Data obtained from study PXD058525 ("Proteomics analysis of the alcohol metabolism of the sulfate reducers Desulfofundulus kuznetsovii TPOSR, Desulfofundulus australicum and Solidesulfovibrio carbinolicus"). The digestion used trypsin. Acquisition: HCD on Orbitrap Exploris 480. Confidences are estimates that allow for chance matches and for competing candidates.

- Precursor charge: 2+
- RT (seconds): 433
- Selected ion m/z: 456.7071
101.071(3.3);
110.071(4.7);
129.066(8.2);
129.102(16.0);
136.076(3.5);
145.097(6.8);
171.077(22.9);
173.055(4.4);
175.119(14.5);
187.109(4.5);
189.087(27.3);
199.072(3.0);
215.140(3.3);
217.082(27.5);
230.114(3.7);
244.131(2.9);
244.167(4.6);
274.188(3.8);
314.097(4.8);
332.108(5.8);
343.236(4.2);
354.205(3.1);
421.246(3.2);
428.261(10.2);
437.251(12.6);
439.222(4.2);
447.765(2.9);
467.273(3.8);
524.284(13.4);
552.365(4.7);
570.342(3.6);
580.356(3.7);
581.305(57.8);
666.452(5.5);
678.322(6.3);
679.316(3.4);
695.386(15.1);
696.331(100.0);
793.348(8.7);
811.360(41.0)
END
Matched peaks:
| m/z | ion |
|---|---|
| 175.12 | y1 |
| 274.19 | y2 |
| 437.25 | y3 |
| 524.28 | y4 |
| 581.31 | y5 |
| 696.33 | y6 |
| 811.36 | y7 |
| 217.08 | b2 |
| 332.11 | b3 |
| 678.32 | y6-H2O |
| 793.35 | y7-H2O |
| 199.07 | b2-H2O |
| 314.10 | b3-H2O |
| 189.09 | a2 |
| 173.06 | DG internal |
| 136.08 | immonium Y |
Rank 1: TDDGSYVR
P(correct): 99%
Formula: C37H57N11O16 | Calculated mass: 911.3985 Da | Bonds covered: 7 of 7 | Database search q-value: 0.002 | Cleavage: one end was not made by the enzyme